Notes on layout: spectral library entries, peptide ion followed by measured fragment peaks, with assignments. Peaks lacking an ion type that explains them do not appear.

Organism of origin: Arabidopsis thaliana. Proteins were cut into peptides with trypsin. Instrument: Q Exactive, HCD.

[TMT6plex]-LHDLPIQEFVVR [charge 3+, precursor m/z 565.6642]
[110.071, 8] [imm(H)]
[120.081, 8] [imm(F)]
[175.119, 13] [y1]
[183.149, 33] [int LP-CO]
[211.144, 11] [int LP]
[230.170, 16] [tag ion]
[240.660, 24] [b2++]
[242.151, 2] [int IQ]
[253.092, 3] [int HD]
[257.160, 4] [y2-NH3]
[258.108, 3] [int QE]
[274.186, 4] [y2]
[277.118, 2] [int EF]
[298.173, 66] [b3++]
[315.259, 4] [a1]
[339.204, 5] [int PIQ]
[343.253, 12] [b1]
[354.715, 16] [b4++]
[373.255, 5] [y3]
[380.211, 3] [y6-H2O++]
[403.241, 9] [b5++]
[405.177, 3] [int QEF]
[452.318, 2] [a2]
[468.242, 2] [int PIQE]
[480.313, 11] [b2]
[494.283, 5] [y8++]
[520.324, 21] [y4]
[595.340, 100] [b3]
[631.349, 3] [y5-H2O]
[649.367, 25] [y5]
[680.428, 6] [a4]
[708.423, 49] [b4]
[760.398, 18] [y6-NH3]
[777.425, 69] [y6]
[805.475, 3] [b5]
[873.478, 2] [y7-NH3]
[890.508, 24] [y7]
[918.556, 4] [b6]
[970.532, 4] [y8-NH3]
[987.559, 38] [y8]
Match probability: 99%

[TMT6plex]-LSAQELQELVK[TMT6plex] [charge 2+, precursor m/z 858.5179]
[230.113, 3] [int QE-CO]
[230.170, 100] [tag ion]
[258.107, 6] [int QE]
[315.258, 23] [a1]
[343.253, 38] [b1]
[371.192, 6] [int QEL]
[376.275, 76] [y1]
[402.292, 3] [a2]
[430.286, 23] [b2]
[473.329, 9] [a3]
[475.342, 32] [y2]
[501.324, 17] [b3]
[588.425, 26] [y3]
[601.387, 7] [a4]
[629.379, 26] [b4]
[717.470, 23] [y4]
[730.429, 10] [a5]
[758.424, 50] [b5]
[828.498, 7] [y5-NH3]
[843.510, 9] [a6]
[845.532, 23] [y5]
[850.010, 42] [precursor-NH3++]
[871.509, 32] [b6]
[958.616, 29] [y6]
[999.567, 28] [b7]
[1087.660, 19] [y7]
[1100.616, 6] [a8]
[1128.607, 44] [b8]
[1198.681, 5] [y8-NH3]
[1215.707, 16] [y8]
[1241.696, 32] [b9]
[1286.750, 14] [y9]
[1340.764, 26] [b10]
[1373.782, 27] [y10]
Match probability: 99%

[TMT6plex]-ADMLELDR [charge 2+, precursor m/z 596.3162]
[157.109, 2] [y1-H2O]
[158.092, 11] [y1-NH3]
[175.119, 100] [y1]
[215.137, 2] [int LE-CO]
[225.123, 1] [int LE-H2O]
[229.118, 3] [int LD]
[230.170, 30] [tag ion]
[243.133, 3] [int LE]
[245.131, 1] [int ML]
[247.074, 2] [int DM]
[273.119, 16] [y2-NH3]
[273.212, 7] [a1]
[290.144, 4] [y2]
[301.208, 10] [b1]
[360.162, 2] [int DML]
[374.174, 2] [int MLE]
[386.203, 7] [y3-NH3]
[403.230, 24] [y3]
[416.234, 49] [b2]
[489.201, 1] [int DMLE]
[515.243, 1] [y4-NH3]
[519.280, 3] [a3]
[532.273, 5] [y4]
[547.275, 35] [b3]
[587.311, 6] [precursor-H2O++]
[645.357, 5] [y5]
[660.359, 36] [b4]
[761.407, 9] [a5]
[776.398, 39] [y6]
[789.402, 61] [b5]
[874.404, 1] [y7-NH3]
[891.423, 12] [y7]
[902.483, 9] [b6]
[1017.509, 36] [b7]
Match probability: 99%

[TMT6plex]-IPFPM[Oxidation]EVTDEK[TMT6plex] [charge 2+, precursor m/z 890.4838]
[217.133, 9] [int PF-CO]
[230.170, 100] [tag ion]
[245.095, 4] [int PM[Oxidation]]
[245.127, 5] [int PF]
[315.258, 67] [a1]
[343.253, 89] [b1]
[374.137, 5] [int PM[Oxidation]E]
[376.275, 17] [y1]
[440.304, 7] [b2]
[473.209, 5] [int PM[Oxidation]EV]
[487.309, 3] [y2-H2O]
[505.318, 34] [y2]
[559.381, 14] [a3]
[565.302, 13] [y8-CH4SO++]
[587.374, 18] [b3]
[588.293, 3] [y8-H2O++]
[597.299, 22] [y8++]
[620.342, 12] [y3]
[670.837, 3] [y9++]
[687.363, 5] [y10-CH4SO++]
[719.365, 6] [y10++]
[721.392, 27] [y4]
[820.459, 14] [y5]
[858.484, 74] [precursor-CH4SO++]
[931.487, 4] [y6-H2O]
[949.504, 13] [y6]
[1032.534, 8] [y7-CH4SO]
[1129.590, 45] [y8-CH4SO]
[1193.594, 12] [y8]
[1276.660, 6] [y9-CH4SO]
[1373.714, 72] [y10-CH4SO]
[1437.710, 16] [y10]
Match probability: 99%

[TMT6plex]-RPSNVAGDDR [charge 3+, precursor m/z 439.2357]
[158.092, 9] [y1-NH3]
[175.119, 56] [y1]
[193.639, 5] [b1++]
[230.170, 4] [tag ion]
[244.093, 3] [int AGD]
[273.119, 10] [y2-NH3]
[276.674, 1] [b3-H2O++]
[277.168, 3] [b3-NH3++]
[281.123, 1] [int PSN-H2O]
[285.682, 2] [b3++]
[290.145, 100] [y2]
[299.133, 3] [int PSN]
[334.190, 5] [b4-NH3++]
[342.703, 16] [b4++]
[383.721, 1] [b5-NH3++]
[388.145, 2] [y3-NH3]
[392.238, 9] [b5++]
[405.171, 3] [y3]
[427.755, 9] [b6++]
[433.231, 3] [precursor-H2O+++]
[433.563, 4] [precursor-NH3+++]
[445.168, 2] [y4-NH3]
[456.267, 10] [b7++]
[462.194, 24] [y4]
[466.297, 3] [b2-NH3]
[504.774, 3] [b8-H2O++]
[513.780, 76] [b8++]
[516.204, 2] [y5-NH3]
[533.231, 41] [y5]
[553.330, 15] [b3-NH3]
[562.284, 2] [b9-H2O++]
[570.359, 2] [b3]
[571.292, 24] [b9++]
[632.300, 9] [y6]
[667.373, 38] [b4-NH3]
[684.400, 7] [b4]
[729.311, 2] [y7-NH3]
[746.343, 3] [y7]
[755.475, 5] [a5]
[766.441, 6] [b5-NH3]
[783.467, 2] [b5]
[833.374, 3] [y8]
[930.429, 9] [y9]
Match probability: 99%